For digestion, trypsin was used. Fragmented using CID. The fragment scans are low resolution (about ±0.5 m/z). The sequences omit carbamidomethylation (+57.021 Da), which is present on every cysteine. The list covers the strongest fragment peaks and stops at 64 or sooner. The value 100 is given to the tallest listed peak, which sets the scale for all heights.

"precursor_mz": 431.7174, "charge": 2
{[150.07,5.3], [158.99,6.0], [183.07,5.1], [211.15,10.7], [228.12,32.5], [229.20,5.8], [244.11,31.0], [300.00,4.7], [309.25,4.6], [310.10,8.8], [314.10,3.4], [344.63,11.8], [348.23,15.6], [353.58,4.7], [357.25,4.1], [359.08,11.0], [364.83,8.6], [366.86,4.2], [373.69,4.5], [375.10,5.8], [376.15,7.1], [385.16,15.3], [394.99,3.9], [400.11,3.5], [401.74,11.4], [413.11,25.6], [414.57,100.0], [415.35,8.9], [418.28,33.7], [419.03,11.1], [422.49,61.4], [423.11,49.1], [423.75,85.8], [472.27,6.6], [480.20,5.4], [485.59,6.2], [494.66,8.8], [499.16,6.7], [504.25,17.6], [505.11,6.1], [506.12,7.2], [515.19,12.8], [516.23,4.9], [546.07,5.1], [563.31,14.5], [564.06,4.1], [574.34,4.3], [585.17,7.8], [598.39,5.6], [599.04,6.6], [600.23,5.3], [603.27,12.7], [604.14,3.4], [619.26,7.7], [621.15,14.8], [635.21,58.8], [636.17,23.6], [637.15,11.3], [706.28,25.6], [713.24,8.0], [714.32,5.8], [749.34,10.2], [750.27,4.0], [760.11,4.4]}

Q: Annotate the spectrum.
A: 150.07 y1 +M, 348.23 y3 +PT, 504.25 y4 +R, 635.21 y5 +M, 749.34 y6 +N, 228.12 b2 +LN, 359.08 b3 +M, 515.19 b4 +R, 713.24 b6 +PT, 211.15 b2-NH3, 422.49 prec-H2O²⁺, 505.11 y4 isotope, 516.23 b4 isotope, 636.17 y5 isotope, 750.27 y6 isotope

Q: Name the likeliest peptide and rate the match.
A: LNMRPTM (95%)

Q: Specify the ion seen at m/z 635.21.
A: It is y5 at m/z 635.21: the last 5 residues (MRPTM), charge 1+.